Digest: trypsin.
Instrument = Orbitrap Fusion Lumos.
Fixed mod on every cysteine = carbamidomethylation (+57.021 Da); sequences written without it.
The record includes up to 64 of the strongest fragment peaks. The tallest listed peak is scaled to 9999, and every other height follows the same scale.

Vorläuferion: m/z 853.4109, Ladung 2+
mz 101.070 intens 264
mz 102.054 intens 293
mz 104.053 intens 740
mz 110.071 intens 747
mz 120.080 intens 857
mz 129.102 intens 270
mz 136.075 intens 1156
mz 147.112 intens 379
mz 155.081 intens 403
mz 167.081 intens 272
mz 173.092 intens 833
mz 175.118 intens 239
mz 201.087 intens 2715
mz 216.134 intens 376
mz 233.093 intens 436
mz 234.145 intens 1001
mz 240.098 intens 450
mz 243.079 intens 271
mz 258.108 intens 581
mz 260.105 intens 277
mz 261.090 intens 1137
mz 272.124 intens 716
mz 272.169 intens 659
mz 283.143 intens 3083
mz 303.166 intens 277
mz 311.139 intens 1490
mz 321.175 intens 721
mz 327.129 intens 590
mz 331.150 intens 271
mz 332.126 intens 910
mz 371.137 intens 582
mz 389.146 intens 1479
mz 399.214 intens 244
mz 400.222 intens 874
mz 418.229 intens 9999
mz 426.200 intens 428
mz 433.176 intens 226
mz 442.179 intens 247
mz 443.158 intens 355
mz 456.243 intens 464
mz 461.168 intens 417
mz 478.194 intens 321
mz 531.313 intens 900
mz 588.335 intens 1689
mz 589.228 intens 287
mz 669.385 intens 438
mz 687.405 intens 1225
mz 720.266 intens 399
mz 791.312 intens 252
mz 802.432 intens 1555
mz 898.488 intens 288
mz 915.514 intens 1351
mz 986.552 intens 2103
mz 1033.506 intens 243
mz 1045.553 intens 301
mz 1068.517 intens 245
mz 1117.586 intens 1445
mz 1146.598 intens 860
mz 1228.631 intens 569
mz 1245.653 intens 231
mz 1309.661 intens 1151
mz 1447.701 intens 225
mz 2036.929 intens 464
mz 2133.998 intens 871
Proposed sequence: AEMEQMALDVGLPSSK
Conf.: 99%
Other contenders: n/a
PTMs: none
Theoretical neutral mass: 1704.8063 Da
Precursor error: +0.6 ppm
Explained intensity: 71%
Measured neutral mass: 1704.807 Da
What each peak is:
101.070 immonium Q
102.054 immonium E
104.053 immonium M
129.102 y1-18
147.112 y1
173.092 a2
201.087 b2
216.134 y2-18
233.093 internal EM-28
234.145 y2
240.098 internal EQ-18
243.079 internal EM-18
258.108 internal EQ
260.105 internal QM
261.090 internal EM
272.124 internal DVG
303.166 y3-18
321.175 y3
332.126 b3
371.137 internal MEQ-18
389.146 internal MEQ
400.222 y4-18
418.229 y4
433.176 a4
443.158 b4-18
461.168 b4
531.313 y5
588.335 y6
589.228 b5
669.385 y7-18
687.405 y7
720.266 b6
791.312 b7
802.432 y8
898.488 y9-17
915.514 y9
986.552 y10
1117.586 y11
1228.631 y12-17
1245.653 y12